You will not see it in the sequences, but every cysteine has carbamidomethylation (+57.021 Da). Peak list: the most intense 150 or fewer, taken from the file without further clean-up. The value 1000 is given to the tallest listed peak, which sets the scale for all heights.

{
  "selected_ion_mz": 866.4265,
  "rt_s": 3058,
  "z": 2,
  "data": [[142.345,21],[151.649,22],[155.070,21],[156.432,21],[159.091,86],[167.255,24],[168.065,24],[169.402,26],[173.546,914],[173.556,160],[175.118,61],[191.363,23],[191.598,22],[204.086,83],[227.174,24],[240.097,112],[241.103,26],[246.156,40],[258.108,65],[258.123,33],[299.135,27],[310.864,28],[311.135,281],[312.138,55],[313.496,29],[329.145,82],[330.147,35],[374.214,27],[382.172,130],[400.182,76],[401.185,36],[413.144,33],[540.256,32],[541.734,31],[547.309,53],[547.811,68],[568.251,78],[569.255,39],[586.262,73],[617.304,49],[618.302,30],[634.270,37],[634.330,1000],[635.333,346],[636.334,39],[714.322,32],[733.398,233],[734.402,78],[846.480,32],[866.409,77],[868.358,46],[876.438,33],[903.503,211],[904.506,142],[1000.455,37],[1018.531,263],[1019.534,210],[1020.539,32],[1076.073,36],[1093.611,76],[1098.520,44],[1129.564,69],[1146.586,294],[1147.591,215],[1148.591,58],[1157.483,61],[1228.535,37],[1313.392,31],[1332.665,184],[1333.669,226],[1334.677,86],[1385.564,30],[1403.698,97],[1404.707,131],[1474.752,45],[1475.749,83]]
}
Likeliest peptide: EQAAWQDGLVPYQAR
P(correct): 0.99
Lower-ranked matches: none found
Mods: none | Formula: C77H114N22O24 | Precursor error: +0.5 ppm | Bond coverage: 12 of 14 | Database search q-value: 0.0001 | Measured neutral mass: 1730.838 Da
Fragment ions: 634.33 y5, 635.33 y5 isotope, 1146.59 y10, 311.14 b3-H2O, 1018.53 y9, 733.40 y6, 1333.67 y11 isotope, 1147.59 y10 isotope, 903.50 y8, 1019.53 y9 isotope, 1332.67 y11, 904.51 y8 isotope, 1404.71 y12 isotope, 382.17 b4-H2O, 240.10 b2-H2O, 1403.70 y12, 1334.68 y11 2nd isotope, 159.09 Imm-W, 329.15 b3, 734.40 y6 isotope, 568.25 b5-H2O, 400.18 b4, 586.26 b5, 1129.56 y10-NH3, 258.11 b2, 175.12 y1, 1148.59 y10 2nd isotope, 312.14 b3-H2O isotope, 617.30 y5-NH3, 868.36 b8-H2O, 1474.75 y13, 1098.52 b10, 246.16 y2, 636.33 y5 2nd isotope, 569.26 b5-H2O isotope, 401.19 b4 isotope, 330.15 b3 isotope, 258.12 int(AW), 846.48 y7, 714.32 b6, 1020.54 y9 2nd isotope, 618.30 y5-NH3 isotope, 374.21 y3, 241.10 b2-H2O isotope

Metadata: The biological source of the sample is Mus musculus. LPS-stimulated macrophage membrane/cytosolic protein extract immunoprecipitated with biotinylated antibodies on streptavidin beads; DTT/iodoacetamide, trypsin digestion, C18 desalting; nanoLC C18 50 cm, 80 min gradient, Orbitrap Fusion Lumos. Experimental condition: material: macrophage protein extract; treatment: LPS stimulation overnight; dose: 500 ng/ml LPS; extract: immunoprecipitation with biotinylated monoclonal antibody. Enzymatic digestion was performed using trypsin. Fragmentation was carried out by HCD, with Orbitrap Fusion Lumos as the instrument.